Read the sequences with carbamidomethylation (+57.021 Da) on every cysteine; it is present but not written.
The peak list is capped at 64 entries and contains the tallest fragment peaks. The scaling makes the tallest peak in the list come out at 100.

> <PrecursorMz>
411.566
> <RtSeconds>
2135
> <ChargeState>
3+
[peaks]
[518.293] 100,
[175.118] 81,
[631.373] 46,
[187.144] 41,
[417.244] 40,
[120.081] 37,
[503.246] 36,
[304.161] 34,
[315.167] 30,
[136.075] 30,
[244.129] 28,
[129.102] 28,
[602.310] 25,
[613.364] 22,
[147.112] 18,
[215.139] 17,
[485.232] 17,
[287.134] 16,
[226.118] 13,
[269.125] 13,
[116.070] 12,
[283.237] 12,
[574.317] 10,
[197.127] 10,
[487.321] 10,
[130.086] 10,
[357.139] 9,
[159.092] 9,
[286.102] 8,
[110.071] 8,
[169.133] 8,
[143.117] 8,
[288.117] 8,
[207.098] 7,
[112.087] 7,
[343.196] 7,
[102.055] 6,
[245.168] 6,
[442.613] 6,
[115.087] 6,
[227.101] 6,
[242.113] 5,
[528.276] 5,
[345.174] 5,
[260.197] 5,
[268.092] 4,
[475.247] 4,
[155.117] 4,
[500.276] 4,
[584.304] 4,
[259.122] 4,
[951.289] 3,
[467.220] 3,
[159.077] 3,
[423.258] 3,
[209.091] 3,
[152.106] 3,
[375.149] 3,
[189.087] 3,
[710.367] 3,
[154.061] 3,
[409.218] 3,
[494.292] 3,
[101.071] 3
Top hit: KDTSAVLTIER (confidence 99%)
Mods: none | Share of listed intensity explained: 63% | Cleavages seen: 8 of 10 | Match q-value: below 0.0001 | Precursor neutral mass: 1231.676 Da | Residues whose order the peaks leave open: K1-D2, S4-A5
Fragment matches:
  102.055 imm(E)
  112.087 imm(R-17)
  159.077 internal-SA
  175.118 y1
  187.144 internal-LT-28
  189.087 internal-TS
  197.127 internal-LT-18
  215.139 internal-LT
  226.118 b2-18
  227.101 b2-17
  244.129 b2
  287.134 y2-17
  304.161 y2
  345.174 b3
  375.149 internal-DTSA
  417.244 y3
  475.247 a5
  485.232 b5-18
  500.276 y4-18
  503.246 b5
  518.293 y4
  574.317 a6
  584.304 b6-18
  602.310 b6
  613.364 y5-18
  631.373 y5

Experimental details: Sample conditions: material: cell pellet. Enzyme: trypsin. What were the spectra measured on? Q Exactive.